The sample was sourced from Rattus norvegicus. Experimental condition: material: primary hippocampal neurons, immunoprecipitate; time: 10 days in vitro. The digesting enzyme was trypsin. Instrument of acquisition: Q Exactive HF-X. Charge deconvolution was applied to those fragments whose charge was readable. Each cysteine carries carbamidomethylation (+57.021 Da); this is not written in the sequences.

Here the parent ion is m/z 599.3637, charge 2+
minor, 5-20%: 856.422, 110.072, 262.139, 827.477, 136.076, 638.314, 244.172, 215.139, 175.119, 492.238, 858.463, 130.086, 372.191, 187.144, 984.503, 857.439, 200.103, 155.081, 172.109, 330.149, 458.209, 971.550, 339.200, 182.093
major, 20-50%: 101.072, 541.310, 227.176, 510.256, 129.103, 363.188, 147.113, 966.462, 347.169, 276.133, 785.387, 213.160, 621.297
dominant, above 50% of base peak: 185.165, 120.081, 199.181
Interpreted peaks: y1+ +K 147.11; y8+ 858.46; y9+ +L 971.55; b2+ +LL 227.18; y1-H2O+ 129.10; y1-NH3+ 130.09; y3-NH3+ 372.19; a2+ 199.18; immonium Q 101.07
Leading candidate: LLLTGTPLQNK 0.60; ILLTGTPLQNK 0.30
Mass alone cannot separate the I and L versions.
Neutral mass: 1196.713 Da